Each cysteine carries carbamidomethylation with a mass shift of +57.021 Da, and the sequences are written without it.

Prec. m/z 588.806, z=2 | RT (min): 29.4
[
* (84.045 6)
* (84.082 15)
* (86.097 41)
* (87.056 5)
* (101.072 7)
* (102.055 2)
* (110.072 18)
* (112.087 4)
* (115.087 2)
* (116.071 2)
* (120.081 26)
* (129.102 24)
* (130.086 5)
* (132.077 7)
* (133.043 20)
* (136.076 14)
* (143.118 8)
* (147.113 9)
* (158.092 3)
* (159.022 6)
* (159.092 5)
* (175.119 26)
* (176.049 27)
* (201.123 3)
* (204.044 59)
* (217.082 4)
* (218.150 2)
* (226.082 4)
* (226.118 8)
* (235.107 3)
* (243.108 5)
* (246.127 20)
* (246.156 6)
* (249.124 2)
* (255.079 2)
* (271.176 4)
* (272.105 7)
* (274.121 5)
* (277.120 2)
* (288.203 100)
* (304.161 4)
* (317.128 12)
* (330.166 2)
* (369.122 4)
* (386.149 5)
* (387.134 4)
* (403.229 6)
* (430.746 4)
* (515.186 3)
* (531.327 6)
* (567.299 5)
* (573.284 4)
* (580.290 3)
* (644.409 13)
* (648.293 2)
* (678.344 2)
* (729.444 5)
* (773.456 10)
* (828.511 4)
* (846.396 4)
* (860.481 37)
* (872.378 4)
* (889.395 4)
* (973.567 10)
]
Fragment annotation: y1 at 175.119 | y2 at 288.203 | y3 at 403.229 | y4 at 531.327 | y5 at 644.409 | y6 at 773.456 | y7 at 860.481 | y7++ at 430.746 | y8 at 973.567 | b1 at 204.044 | b2 at 317.128 | y1-NH3 at 158.092 | y2-NH3 at 271.176 | b3-H2O at 386.149 | b7-NH3 at 872.378 | a1 at 176.049 | precursor-NH3++ at 580.290 | int IS at 201.123 | int SE at 217.082 | int ISE at 330.166 | immonium E-H2O at 84.045 | immonium K-NH3 at 84.082 | immonium L/I at 86.097 | immonium E at 102.055 | immonium R-NH3 at 112.087 | immonium C(cam) at 133.043
Shortlist: {"(carb)-CISELKDIR": 0.99}
PTMs: carbamylation on the N-terminus | Chemical formula: C48H85N15O17S | Calculated monoisotopic mass: 1175.5969 Da | Backbone bonds with an ion: 8 of 8 | Source protein: Plectin (PLEC, Q15149) | Location: 1122-1130 | Stretches of unproven order: none

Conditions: This one is from Homo sapiens. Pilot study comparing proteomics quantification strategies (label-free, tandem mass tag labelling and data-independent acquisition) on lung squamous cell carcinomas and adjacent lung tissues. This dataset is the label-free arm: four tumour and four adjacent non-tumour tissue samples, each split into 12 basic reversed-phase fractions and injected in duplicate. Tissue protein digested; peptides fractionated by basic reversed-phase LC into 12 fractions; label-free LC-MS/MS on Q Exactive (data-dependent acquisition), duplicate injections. Conditions of this sample: material: lung tissue; clinical group: lung squamous cell carcinoma tumor; method: label-free LC-MS/MS, Q Exactive, basic reversed-phase fractionation; fraction: bRPLC fraction 08. Proteins were proteolysed with trypsin. Acquired with HCD fragmentation.